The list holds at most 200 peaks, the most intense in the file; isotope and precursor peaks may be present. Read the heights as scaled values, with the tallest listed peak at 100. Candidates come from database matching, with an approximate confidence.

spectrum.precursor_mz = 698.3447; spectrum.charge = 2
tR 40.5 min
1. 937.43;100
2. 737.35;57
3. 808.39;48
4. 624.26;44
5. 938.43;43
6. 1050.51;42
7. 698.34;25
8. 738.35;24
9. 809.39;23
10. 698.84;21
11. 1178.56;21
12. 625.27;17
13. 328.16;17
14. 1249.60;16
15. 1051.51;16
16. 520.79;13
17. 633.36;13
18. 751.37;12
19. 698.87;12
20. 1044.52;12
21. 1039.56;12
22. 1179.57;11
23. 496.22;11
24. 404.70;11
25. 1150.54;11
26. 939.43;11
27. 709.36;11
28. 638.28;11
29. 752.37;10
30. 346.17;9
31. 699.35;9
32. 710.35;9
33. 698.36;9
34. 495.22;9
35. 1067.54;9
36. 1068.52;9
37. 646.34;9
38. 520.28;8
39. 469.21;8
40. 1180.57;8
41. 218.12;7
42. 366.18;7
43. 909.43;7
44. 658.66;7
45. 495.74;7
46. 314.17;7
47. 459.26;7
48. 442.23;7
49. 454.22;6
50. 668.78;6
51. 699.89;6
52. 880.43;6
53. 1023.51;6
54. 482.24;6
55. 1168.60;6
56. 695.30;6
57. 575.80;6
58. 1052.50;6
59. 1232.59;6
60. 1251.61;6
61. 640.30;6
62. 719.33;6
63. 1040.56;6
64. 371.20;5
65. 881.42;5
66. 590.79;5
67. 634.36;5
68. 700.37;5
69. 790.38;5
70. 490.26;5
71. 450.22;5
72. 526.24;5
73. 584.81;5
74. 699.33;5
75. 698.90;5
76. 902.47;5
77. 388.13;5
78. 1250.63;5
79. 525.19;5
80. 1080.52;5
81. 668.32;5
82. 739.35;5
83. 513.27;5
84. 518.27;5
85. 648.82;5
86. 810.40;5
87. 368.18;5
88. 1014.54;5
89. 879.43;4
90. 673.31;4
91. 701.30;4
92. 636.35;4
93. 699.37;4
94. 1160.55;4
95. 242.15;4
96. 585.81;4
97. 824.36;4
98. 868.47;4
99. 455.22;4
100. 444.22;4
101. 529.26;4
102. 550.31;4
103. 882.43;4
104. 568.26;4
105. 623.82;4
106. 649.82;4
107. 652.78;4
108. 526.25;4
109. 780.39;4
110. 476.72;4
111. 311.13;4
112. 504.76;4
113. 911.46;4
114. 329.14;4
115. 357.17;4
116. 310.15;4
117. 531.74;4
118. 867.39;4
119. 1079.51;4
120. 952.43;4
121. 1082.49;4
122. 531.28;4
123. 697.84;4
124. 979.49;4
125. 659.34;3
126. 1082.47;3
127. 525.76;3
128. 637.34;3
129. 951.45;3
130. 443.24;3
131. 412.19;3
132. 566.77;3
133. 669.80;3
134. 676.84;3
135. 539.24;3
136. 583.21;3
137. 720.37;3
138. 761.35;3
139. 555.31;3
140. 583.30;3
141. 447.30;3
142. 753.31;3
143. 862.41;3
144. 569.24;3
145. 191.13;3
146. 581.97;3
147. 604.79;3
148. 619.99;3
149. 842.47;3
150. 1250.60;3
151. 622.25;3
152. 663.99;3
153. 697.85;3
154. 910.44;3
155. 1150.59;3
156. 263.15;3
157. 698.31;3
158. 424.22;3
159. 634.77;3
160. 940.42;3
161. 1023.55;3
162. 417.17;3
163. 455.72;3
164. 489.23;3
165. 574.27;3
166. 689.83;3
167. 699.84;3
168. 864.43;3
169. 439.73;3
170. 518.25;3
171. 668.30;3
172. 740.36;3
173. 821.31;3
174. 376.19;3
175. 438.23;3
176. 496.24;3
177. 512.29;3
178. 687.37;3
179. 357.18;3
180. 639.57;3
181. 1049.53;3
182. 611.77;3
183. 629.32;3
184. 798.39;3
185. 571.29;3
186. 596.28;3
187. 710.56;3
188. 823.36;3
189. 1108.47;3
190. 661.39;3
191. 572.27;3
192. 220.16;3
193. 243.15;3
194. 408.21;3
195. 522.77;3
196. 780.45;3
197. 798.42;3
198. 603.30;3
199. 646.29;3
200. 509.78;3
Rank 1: VHEEEIAELQAQ
Certainty: confident
Modifications: none | Elemental formula: C59H94N16O23 | Mass error: +5.1 ppm | Backbone bonds with an ion: 10 of 11 | Stretches of unproven order: H2-E3
Peak identities:
218.12 y2
346.17 y3
459.26 y4
659.34 y6
648.82 y11++
366.18 b3
495.22 b4
624.26 b5
737.35 b6
808.39 b7
404.70 b7++
937.43 b8
469.21 b8++
1050.51 b9
525.76 b9++
1178.56 b10
1249.60 b11
328.16 y3-H2O
329.14 y3-NH3
442.23 y4-NH3
640.30 y11-NH3++
719.33 b6-H2O
790.38 b7-H2O
1160.55 b10-H2O
1232.59 b11-NH3
709.36 a6
689.83 precursor-NH3++
242.15 internal LQ
314.17 internal EIA
371.20 internal ELQ
388.13 internal EEE
525.19 internal HEEE
625.27 b5 isotope
738.35 b6 isotope
739.35 b6 2nd isotope
740.36 b6 3rd isotope
809.39 b7 isotope
810.40 b7 2nd isotope
938.43 b8 isotope
939.43 b8 2nd isotope
1051.51 b9 isotope
1179.57 b10 isotope
1180.57 b10 2nd isotope
1250.60 b11 isotope

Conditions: Sample: Homo sapiens. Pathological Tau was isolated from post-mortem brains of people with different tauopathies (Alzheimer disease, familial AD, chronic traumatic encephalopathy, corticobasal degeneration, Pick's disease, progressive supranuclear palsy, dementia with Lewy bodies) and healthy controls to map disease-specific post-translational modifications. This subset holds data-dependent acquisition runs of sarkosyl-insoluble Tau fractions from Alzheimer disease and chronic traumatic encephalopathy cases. Recorded for this sample: material: cerebral cortex; clinical group: chronic traumatic encephalopathy; extract: sarkosyl-insoluble fraction. Proteins were cut into peptides with trypsin. Recorded on timsTOF Pro.